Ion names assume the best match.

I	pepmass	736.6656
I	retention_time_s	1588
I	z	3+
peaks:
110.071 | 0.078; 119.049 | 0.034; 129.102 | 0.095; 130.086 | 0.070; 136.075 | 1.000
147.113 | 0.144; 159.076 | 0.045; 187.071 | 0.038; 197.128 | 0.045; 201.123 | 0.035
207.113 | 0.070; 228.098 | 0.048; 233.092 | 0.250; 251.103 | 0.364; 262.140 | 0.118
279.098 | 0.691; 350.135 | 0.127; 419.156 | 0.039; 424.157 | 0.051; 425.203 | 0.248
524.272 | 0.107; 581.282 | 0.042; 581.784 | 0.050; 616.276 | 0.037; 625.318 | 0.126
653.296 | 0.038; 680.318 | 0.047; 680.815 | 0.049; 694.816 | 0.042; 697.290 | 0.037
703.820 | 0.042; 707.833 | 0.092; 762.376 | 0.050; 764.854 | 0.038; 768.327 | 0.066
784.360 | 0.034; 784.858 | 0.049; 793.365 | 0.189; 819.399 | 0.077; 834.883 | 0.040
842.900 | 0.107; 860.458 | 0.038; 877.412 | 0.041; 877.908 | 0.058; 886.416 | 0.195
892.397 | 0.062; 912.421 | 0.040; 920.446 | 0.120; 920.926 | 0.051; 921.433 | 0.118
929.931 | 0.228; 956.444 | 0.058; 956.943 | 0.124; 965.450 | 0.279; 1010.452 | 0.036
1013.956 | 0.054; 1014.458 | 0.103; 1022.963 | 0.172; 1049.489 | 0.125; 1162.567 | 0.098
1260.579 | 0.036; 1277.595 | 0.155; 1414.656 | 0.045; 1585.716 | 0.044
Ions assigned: y1 (147.113) | y2 (262.140) | y3 (425.203) | y4 (524.272) | y5 (625.318) | y6 (762.376) | y7 (819.399) | y8 (920.446) | y9 (1049.489) | y10 (1162.567) | y11 (1277.595) | y12 (1414.656) | y12²⁺ (707.833) | y13²⁺ (764.854) | y14 (1585.716) | y14²⁺ (793.365) | y15²⁺ (842.900) | y16²⁺ (886.416) | y17²⁺ (929.931) | y18²⁺ (965.450) | y19²⁺ (1022.963) | b2 (279.098) | b3 (350.135) | b17²⁺ (892.397) | y1-H2O (129.102) | y1-NH3 (130.086) | y11-NH3 (1260.579) | y14-H2O²⁺ (784.360) | y14-NH3²⁺ (784.858) | y16-H2O²⁺ (877.412) | y16-NH3²⁺ (877.908) | y17-H2O²⁺ (920.926) | y18-H2O²⁺ (956.444) | y18-NH3²⁺ (956.943) | y19-H2O²⁺ (1013.956) | y19-NH3²⁺ (1014.458) | b4-H2O (419.156) | a2 (251.103) | AS internal (159.076) | DA internal (187.071) | TV internal (201.123) | GNHD internal (424.157) | imm(H) (110.071) | imm(Y) (136.075)
Top candidate: YDASSVGNHDIETGHTVYDK
Match confidence: near certain
Mods: none
Formula: C94H138N26O36
Precursor mass error: -0.8 ppm
Observed mass: 2206.975 Da
Order not shown by the fragments: none

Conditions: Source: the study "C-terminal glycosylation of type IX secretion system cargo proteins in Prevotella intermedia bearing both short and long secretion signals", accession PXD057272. Source species: Prevotella intermedia ATCC 25611 = DSM 20706. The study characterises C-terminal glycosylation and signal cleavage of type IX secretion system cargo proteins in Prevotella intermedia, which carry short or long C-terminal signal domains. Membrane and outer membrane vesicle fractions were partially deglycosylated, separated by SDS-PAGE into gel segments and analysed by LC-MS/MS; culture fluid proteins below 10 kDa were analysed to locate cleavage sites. Protease: trypsin. Tandem mass spectra were obtained on Orbitrap Fusion Lumos.